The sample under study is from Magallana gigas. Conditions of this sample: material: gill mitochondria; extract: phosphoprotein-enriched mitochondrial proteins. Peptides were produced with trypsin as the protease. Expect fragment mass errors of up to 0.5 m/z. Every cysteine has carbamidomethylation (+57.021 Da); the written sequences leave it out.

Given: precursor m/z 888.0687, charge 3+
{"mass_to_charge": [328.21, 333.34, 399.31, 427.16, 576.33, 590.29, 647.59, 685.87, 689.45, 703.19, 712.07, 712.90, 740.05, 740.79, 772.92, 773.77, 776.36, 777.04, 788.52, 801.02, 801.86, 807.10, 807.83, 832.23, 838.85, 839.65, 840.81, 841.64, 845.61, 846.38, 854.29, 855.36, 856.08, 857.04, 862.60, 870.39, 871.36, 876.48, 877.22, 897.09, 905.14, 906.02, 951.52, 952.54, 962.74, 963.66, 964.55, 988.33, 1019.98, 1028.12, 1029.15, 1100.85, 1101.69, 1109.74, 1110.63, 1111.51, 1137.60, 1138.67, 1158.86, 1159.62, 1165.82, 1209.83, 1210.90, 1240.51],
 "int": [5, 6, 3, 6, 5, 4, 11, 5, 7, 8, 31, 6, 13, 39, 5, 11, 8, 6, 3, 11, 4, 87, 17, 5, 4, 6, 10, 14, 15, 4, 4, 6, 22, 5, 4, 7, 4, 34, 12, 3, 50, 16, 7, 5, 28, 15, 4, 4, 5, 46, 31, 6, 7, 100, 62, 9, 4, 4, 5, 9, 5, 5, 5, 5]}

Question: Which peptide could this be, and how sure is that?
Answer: EDTVYMDKEEERGEYVLNETGR [near certain]

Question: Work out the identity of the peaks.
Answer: 328.21: b3-H2O; 333.34: y3; 427.16: b4-H2O; 576.33: y5; 590.29: b5-H2O; 647.59: y11²⁺; 689.45: y6; 712.07: y12²⁺; 740.05: y18³⁺; 776.36: y13²⁺; 788.52: y7; 807.10: y20³⁺; 840.81: y14²⁺; 854.29: b7; 905.14: y15²⁺; 951.52: y8; 962.74: y16²⁺; 1028.12: y17²⁺; 1109.74: y18²⁺; 1137.60: y10; 1209.83: y20²⁺; 1240.51: b10

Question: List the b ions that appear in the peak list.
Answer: b7 and b10.